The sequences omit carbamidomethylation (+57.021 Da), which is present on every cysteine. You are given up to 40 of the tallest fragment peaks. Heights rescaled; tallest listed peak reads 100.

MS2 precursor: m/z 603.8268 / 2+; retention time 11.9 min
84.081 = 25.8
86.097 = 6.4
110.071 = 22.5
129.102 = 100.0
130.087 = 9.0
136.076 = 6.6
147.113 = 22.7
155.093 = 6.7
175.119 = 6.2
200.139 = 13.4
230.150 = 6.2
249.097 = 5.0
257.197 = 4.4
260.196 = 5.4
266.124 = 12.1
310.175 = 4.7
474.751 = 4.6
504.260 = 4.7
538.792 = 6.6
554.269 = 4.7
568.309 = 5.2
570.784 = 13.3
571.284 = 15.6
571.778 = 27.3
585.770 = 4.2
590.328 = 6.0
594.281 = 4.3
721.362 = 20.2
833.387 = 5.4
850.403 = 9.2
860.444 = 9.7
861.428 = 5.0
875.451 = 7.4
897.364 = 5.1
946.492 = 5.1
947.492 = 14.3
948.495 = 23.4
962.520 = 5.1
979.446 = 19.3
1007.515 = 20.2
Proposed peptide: AKFDENKNIK, 0.99
Modified residues: none | Elemental formula: C53H87N15O17 | Calculated monoisotopic mass: 1205.6404 Da | Precursor mass error: -1.2 ppm | Matched intensity: 44% | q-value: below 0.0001 | From protein: NADH dehydrogenase [ubiquinone] 1 beta subcomplex subunit 9 (100113746, A0A7M6UVS2) | Location: 45-54 | Organism: Nasonia vitripennis | Precursor neutral mass: 1205.639 Da | Order not shown by the fragments: D4-N8
Identified fragments:
84.081 = 25.8 <K-NH3 immonium>
86.097 = 6.4 <L/I immonium>
110.071 = 22.5 <unknown>
129.102 = 100.0 <y1-H2O>
130.087 = 9.0 <y1-NH3>
136.076 = 6.6 <unknown>
147.113 = 22.7 <y1>
155.093 = 6.7 <unknown>
175.119 = 6.2 <unknown>
200.139 = 13.4 <b2>
230.150 = 6.2 <unknown>
249.097 = 5.0 <unknown>
257.197 = 4.4 <unknown>
260.196 = 5.4 <y2>
266.124 = 12.1 <unknown>
310.175 = 4.7 <unknown>
474.751 = 4.6 <unknown>
504.260 = 4.7 <y8²⁺>
538.792 = 6.6 <unknown>
554.269 = 4.7 <unknown>
568.309 = 5.2 <y9²⁺>
570.784 = 13.3 <unknown>
571.284 = 15.6 <unknown>
571.778 = 27.3 <unknown>
585.770 = 4.2 <unknown>
590.328 = 6.0 <unknown>
594.281 = 4.3 <unknown>
721.362 = 20.2 <unknown>
833.387 = 5.4 <unknown>
850.403 = 9.2 <unknown>
860.444 = 9.7 <y7>
861.428 = 5.0 <unknown>
875.451 = 7.4 <unknown>
897.364 = 5.1 <unknown>
946.492 = 5.1 <unknown>
947.492 = 14.3 <unknown>
948.495 = 23.4 <unknown>
962.520 = 5.1 <unknown>
979.446 = 19.3 <unknown>
1007.515 = 20.2 <y8>

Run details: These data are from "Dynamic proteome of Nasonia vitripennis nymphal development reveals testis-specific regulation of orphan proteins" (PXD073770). The sample under study is from Nasonia vitripennis. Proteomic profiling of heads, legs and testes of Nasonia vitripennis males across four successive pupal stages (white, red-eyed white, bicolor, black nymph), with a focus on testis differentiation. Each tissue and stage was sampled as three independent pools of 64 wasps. Cleaved with trypsin. Acquired on Q Exactive HF.